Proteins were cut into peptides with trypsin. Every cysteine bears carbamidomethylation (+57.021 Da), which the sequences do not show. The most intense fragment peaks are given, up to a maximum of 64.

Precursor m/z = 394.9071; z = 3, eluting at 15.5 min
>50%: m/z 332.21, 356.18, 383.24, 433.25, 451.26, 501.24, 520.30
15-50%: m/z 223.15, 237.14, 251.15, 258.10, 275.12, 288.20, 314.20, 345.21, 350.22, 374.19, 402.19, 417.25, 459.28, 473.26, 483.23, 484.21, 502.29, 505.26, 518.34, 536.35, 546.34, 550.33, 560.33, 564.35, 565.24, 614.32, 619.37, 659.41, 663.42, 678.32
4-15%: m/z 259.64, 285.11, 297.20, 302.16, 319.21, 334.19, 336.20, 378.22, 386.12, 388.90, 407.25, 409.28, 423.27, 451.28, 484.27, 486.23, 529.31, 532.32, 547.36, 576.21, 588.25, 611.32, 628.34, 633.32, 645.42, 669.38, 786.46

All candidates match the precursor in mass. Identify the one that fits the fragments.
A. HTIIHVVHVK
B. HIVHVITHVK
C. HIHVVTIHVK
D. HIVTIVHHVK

Candidate D, HIVTIVHHVK.

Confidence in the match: 99%
Annotation: y3 at 383.24, y4 at 520.30, y5 at 619.37, y7^2 at 417.25, b2 at 251.15, b3 at 350.22, b4 at 451.26, b5 at 564.35, b6 at 663.42, b3-18 at 332.21, b4-18 at 433.25, b5-18 at 546.34, b6-18 at 645.42, a2 at 223.15, a4 at 423.27, a5 at 536.35, precursor-18^3 at 388.90, internal-VH at 237.14, internal-HH at 275.12, internal-VHH at 374.19